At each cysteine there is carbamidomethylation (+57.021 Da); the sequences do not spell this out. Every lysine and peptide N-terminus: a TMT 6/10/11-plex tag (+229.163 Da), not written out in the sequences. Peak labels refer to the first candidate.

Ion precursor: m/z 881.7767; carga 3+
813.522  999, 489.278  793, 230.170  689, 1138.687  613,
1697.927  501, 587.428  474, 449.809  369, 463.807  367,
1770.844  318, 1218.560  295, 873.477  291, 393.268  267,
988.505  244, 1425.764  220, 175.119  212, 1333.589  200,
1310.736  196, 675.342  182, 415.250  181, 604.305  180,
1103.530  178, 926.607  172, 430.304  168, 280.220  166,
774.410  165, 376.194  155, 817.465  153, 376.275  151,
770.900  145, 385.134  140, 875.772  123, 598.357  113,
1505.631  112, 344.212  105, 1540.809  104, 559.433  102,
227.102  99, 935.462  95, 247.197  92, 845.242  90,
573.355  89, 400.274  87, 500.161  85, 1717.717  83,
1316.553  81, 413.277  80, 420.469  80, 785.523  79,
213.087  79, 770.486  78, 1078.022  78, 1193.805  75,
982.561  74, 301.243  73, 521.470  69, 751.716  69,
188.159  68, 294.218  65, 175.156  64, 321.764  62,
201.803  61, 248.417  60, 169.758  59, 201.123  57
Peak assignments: 175.119 is y1, 376.194 is y3, 489.278 is y4, 604.305 is y5, 675.342 is y6, 774.410 is y7, 873.477 is y8, 988.505 is y9, 1103.530 is y10, 1218.560 is y11, 1333.589 is y12, 1505.631 is y14, 1717.717 is y16, 587.428 is b1, 294.218 is b1²⁺, 813.522 is b3, 926.607 is b4, 463.807 is b4²⁺, 1138.687 is b6, 598.357 is b7²⁺, 1310.736 is b8, 1425.764 is b9, 770.900 is b10²⁺, 1770.844 is b12, 935.462 is b13²⁺, 1078.022 is b16²⁺, 1316.553 is y12-NH3, 559.433 is a1, 785.523 is a3, 875.772 is prec-H2O³⁺, 201.123 is int. IS, 213.087 is int. PD, 227.102 is int. PE, 385.134 is int. PDGD, 500.161 is int. PDGDN(+0.98), 230.170 is whole tag
Leading candidate: KPELPDGDN(+0.98)DDDVVADISNR
Confidence: high, 99%
Chemical formula: C105[13C]8H181N27[15N]2O43
Calculated mass: 2642.3077 Da
Error: +0.2 ppm
Explained intensity: 71%
Order not shown by the fragments: P2-E3, P5-D6, S18-N19

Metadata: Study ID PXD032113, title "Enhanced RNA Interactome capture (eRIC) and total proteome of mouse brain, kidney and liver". Source organism: Mus musculus. Conditions of this sample: strain: C57BL/6J; genotype: wild type. The protease used was trypsin. Measurements were performed with Orbitrap Fusion Lumos as the instrument.